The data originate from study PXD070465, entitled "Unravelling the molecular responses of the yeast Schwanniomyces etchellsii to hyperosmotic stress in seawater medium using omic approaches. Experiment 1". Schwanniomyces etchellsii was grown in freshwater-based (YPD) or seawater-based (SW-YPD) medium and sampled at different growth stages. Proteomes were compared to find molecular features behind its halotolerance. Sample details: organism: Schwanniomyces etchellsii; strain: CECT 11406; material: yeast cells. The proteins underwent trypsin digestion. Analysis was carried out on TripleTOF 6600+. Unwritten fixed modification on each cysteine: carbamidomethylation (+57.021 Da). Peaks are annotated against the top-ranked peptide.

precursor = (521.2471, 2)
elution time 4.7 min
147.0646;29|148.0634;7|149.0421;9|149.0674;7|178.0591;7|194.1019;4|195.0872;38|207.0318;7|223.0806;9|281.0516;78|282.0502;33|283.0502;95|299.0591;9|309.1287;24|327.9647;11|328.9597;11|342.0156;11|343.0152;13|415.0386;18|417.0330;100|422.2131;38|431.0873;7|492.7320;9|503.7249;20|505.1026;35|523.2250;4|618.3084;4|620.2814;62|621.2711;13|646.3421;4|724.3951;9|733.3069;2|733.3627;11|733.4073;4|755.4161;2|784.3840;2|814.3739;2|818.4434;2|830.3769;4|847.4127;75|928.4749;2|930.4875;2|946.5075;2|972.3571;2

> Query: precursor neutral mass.
Applying (m/z − 1.00728) × 2 yields 1040.480 Da.

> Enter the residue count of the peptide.
It contains 9 residues.

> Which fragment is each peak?
| m/z | ion |
|---|---|
| 523.2250 | y4 |
| 620.2814 | y5 |
| 733.3627 | y6 |
| 847.4127 | y7 |
| 492.7320 | y8++ |
| 195.0872 | b2 |
| 309.1287 | b3 |
| 422.2131 | b4 |
| 830.3769 | y7-NH3 |

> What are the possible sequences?
1. GHNIPCTSR, almost certain, 99%

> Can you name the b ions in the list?
b2, b3 and b4.

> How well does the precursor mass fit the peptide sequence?
The expected m/z is 521.2484, making the error -2.4 ppm.